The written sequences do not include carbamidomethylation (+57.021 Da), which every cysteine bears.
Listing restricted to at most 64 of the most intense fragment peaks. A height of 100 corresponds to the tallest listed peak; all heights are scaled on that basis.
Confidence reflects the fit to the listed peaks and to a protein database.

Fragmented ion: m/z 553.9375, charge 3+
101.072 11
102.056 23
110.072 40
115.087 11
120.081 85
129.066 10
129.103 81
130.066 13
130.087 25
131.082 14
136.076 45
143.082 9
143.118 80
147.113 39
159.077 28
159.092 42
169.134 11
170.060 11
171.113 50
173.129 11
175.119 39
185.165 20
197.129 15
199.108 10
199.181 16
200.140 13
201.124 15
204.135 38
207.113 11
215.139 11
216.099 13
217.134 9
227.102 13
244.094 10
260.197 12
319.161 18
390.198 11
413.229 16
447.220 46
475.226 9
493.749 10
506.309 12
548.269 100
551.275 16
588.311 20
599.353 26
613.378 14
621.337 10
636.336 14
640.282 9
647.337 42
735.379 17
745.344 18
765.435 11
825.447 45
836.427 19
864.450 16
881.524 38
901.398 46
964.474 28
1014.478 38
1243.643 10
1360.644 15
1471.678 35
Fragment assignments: 175.119 [y1], 506.309 [y4], 621.337 [y5], 964.474 [y8], 551.275 [y9 2+], 1360.644 [y12], 745.344 [y13 2+], 171.113 [b2], 1471.678 [y13-H2O], 143.118 [a2], 102.056 [imm E], 110.072 [imm H], 120.081 [imm F]
First choice: AVESATHDEVDALFR (prob. 99%)
Chemical formula: C71H110N20O26 | Intensity explained: 28% | Backbone bonds with an ion: 7 of 14 | Source protein: Pumillio RNA binding protein, putative (Tb10.26.0140, Q389G5) | Protein's organism: Trypanosoma brucei | Observed mass: 1658.791 Da | Residues whose order the peaks leave open: A1-V2, S4-T6, D8-V10, A12-F14

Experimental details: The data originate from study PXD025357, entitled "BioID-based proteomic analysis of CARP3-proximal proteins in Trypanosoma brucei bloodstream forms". The biological source of the sample is Trypanosoma brucei. Sample details: material: cells; time: bloodstream form. Digested with trypsin. Analysis was carried out on Q Exactive. Fragments with a clear isotope pattern were recalculated as singly charged ions.